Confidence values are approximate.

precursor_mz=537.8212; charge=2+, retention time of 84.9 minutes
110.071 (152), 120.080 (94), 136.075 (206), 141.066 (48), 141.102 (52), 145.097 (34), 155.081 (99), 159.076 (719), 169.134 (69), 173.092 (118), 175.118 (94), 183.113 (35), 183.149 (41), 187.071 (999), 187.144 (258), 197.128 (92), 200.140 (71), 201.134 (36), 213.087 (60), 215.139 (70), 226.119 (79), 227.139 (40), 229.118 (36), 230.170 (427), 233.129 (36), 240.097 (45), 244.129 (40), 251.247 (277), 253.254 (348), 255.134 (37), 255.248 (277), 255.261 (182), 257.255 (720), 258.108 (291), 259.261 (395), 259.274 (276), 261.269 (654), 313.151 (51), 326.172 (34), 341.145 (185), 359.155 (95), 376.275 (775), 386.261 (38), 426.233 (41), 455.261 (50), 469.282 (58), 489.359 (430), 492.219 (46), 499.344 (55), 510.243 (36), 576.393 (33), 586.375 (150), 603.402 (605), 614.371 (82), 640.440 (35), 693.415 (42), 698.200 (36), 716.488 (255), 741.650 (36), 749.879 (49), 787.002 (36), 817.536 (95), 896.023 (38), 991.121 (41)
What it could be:
1) DAATLNLK[+229.1629] (0.99)
PTMs: a TMT 6/10/11-plex tag on K8
Calculated mass: 1073.6284 Da
Mass error: -0.5 ppm
Share of listed intensity explained: 54%
Bond coverage: 6 of 7
Protein's organism: Mytilus galloprovincialis
Observed mass: 1073.628 Da
Matched peaks:
145.10	internal-AT-CO
155.08	internal-AT-H2O
159.08	a2
173.09	internal-AT
187.07	b2
187.14	internal-TL-CO
197.13	internal-TL-H2O
215.14	internal-TL
226.12	internal-AAT-H2O
230.17	intact tag
240.10	b3-H2O
244.13	internal-AAT
258.11	b3
341.15	b4-H2O
359.16	b4
376.28	y1
489.36	y2
586.38	y3-NH3
603.40	y3
716.49	y4
817.54	y5

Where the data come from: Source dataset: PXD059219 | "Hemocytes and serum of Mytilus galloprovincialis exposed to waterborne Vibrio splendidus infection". Sample from Mytilus galloprovincialis. Mediterranean mussels were challenged with waterborne Vibrio splendidus for 24 hours and hemolymph proteomes were compared with unchallenged controls. Hemocytes and serum were analysed separately, each as a TMT 10-plex of 5 control and 5 infected pools, fractionated into 8 high-pH fractions. Experimental condition: run type: fraction series; material: hemocytes; tmt mix: 5 control and 5 Vibrio splendidus infected pools; fraction: high pH fraction 3. Digestion enzyme: trypsin. The mass spectrometer was LTQ Orbitrap Elite.